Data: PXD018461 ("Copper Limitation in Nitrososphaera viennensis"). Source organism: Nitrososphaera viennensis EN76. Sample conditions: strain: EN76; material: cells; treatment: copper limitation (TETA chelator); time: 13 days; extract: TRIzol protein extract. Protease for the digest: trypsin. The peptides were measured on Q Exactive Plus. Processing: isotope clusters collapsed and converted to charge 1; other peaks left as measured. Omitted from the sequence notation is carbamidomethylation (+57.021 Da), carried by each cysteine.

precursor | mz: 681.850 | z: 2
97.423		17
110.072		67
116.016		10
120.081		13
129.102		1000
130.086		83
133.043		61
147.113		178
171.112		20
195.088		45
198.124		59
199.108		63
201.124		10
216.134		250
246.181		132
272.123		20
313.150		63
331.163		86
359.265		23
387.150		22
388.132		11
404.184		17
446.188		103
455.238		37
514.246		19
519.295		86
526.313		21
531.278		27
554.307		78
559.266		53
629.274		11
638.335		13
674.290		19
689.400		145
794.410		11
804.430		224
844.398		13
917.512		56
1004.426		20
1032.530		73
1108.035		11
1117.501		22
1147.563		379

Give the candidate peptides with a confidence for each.
SKDDIDGLCIVK (prob. 0.99)

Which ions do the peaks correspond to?
y1-H2O+ (129.102) | y1-NH3+ (130.086) | imm. C(cam) (133.043) | y1+ (147.113) | internal GL (171.112) | b2-H2O+ (198.124) | b2-NH3+ (199.108) | b2+ (216.134) | y2+ (246.181) | b3-H2O+ (313.150) | b3+ (331.163) | y3+ (359.265) | b4+ (446.188) | y4+ (519.295) | a5+ (531.278) | b5+ (559.266) | y11++ (638.335) | b6+ (674.290) | y6+ (689.400) | y7+ (804.430) | b8+ (844.398) | y8+ (917.512) | b9+ (1004.426) | y9+ (1032.530) | b10+ (1117.501) | y10+ (1147.563)

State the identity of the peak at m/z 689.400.
The peak at m/z 689.400 belongs to y6+, i.e. the last 6 residues (GLCIVK), charge 1+.

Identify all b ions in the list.
b2, b3, b4, b5, b6, b8, b9 and b10.

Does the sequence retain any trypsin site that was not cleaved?
No cut occurred after K2, so the count is 1.

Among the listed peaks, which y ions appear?
y1, y2, y3, y4, y6, y7, y8, y9, y10 and y11.